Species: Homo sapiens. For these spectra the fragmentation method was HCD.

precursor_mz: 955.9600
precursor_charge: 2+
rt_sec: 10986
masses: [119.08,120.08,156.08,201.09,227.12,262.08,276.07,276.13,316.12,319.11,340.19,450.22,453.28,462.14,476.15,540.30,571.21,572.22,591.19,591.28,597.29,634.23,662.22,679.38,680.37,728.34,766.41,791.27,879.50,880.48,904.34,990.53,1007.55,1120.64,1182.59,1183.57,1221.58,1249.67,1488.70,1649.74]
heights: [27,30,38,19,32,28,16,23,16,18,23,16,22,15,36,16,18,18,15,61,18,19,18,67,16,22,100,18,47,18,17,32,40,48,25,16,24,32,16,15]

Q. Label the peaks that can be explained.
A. y1 = 156.08 | b2 = 201.09 | y2 = 227.12 | internal-DC(+57.02) = 276.07 | b3 = 316.12 | y3 = 340.19 | y4 = 453.28 | internal-DC(+57.02)W = 462.14 | b4 = 476.15 | internal-EDC(+57.02)W = 591.19 | a5 = 634.23 | b5 = 662.22 | y6 = 679.38 | y7 = 766.41 | b6 = 791.27 | y8 = 879.50 | b7 = 904.34 | y9-NH3 = 990.53 | y9 = 1007.55 | y10 = 1120.64 | y11 = 1249.67

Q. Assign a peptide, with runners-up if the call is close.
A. AEDC(+57.02)WELQISPELLAH 0.90

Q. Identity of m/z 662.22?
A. That's b5 at m/z 662.22, in other words the first 5 residues (AEDCW), charge 1+.

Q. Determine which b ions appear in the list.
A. b2, b3, b4, b5, b6 and b7.

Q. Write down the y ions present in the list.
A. y1, y2, y3, y4, y6, y7, y8, y9, y10 and y11.

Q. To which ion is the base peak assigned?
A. m/z 766.41 represents y7, namely the last 7 residues (SPELLAH), charge 1+.